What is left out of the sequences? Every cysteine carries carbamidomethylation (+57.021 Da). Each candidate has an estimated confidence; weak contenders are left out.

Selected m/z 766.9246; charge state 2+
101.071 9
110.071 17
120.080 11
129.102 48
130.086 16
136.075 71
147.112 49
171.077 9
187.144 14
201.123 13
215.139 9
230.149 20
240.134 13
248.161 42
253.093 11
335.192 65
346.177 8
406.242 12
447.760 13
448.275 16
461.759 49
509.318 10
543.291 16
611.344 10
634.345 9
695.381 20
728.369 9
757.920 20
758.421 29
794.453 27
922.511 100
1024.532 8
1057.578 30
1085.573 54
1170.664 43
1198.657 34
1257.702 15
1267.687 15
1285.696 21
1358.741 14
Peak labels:
b8: 922.51
immonium Y: 136.08
y3: 335.19
b9: 1085.57
b8^2: 461.76
y1: 147.11
y1-H2O: 129.10
a10: 1170.66
y2: 248.16
b10: 1198.66
a9: 1057.58
precursor-H2O^2 iso1: 758.42
b7: 794.45
b11: 1285.70
y2-H2O: 230.15
precursor-H2O^2: 757.92
b6: 695.38
y1-NH3: 130.09
b9^2: 543.29
y4: 448.28
a11: 1257.70
b11-H2O: 1267.69
b2: 240.13
internal LS: 201.12
b4: 509.32
y5: 611.34
b11-H2O^2: 634.35
immonium Q: 101.07
y9: 1024.53
Match: (+26)-VNLRGEVQYLSTK
Chance of being right: 0.80
Competing matches: anything else (prob. 0.20)

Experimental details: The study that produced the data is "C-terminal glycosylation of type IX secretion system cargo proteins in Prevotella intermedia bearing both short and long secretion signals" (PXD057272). Taxonomy: Prevotella intermedia ATCC 25611 = DSM 20706. Conditions of this sample: strain: ATCC 25611; medium: brain-heart infusion and tryptic soy broth with hemin, vitamin K and cysteine; time: 24 h growth. Proteins were proteolysed with trypsin. Analysis was carried out on Orbitrap Fusion Lumos.